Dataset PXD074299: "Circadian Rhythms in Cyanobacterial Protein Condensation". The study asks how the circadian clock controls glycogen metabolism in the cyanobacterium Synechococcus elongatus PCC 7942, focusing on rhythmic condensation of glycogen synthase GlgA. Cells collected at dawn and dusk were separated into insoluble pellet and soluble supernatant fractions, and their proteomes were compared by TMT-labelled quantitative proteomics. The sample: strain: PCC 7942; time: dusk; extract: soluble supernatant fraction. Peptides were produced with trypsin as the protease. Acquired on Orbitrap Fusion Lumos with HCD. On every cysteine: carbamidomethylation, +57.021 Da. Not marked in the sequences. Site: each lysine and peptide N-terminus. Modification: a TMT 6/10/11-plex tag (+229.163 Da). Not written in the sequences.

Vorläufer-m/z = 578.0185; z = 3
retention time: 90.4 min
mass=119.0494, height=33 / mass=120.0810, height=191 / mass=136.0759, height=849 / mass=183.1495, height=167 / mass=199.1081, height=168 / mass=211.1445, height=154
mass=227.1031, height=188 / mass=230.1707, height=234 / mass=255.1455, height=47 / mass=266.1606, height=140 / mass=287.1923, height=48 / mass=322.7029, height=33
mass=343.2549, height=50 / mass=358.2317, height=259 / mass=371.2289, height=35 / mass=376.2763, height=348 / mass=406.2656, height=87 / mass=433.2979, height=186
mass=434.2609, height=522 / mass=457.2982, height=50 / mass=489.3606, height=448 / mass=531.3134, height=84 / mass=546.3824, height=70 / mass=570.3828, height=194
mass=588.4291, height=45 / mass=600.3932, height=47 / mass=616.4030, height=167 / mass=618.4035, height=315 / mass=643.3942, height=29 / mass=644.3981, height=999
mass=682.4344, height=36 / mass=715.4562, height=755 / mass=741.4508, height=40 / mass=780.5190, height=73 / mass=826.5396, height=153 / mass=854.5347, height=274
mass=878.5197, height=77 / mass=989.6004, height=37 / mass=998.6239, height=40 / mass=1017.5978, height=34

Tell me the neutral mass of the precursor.
In daltons, 1731.034, from (m/z − 1.00728) × 3.

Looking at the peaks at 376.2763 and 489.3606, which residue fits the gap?
The two peaks differ by 113.0843; this matches leucine or isoleucine (L/I), residue mass 113.0841.

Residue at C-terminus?
Lysine [K].

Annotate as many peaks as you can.
376.2763,y1 +K
489.3606,y2 +L
618.4035,y3 +E
715.4562,y4 +P
358.2317,y4++
878.5197,y5 +Y
287.1923,b1 +G
434.2609,b2 +F
531.3134,b3 +P
644.3981,b4 +L
741.4508,b5 +P
854.5347,b6 +L
1017.5978,b7 +Y
600.3932,y3-H2O
406.2656,a2
616.4030,a4
826.5396,a6
989.6004,a7
183.1495,PL-CO internal
199.1081,PE-CO internal
211.1445,PL internal
227.1031,PE internal
120.0810,immonium F
136.0759,immonium Y
230.1707,intact tag

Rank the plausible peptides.
GFPLPLYPELK
Posterior probability: 0.99
Looks chimeric with: AVGLPLFEQIGK (3+), giving y2 433.2979, b3 457.2982, y3 546.3824, b4 570.3828, b6 780.5190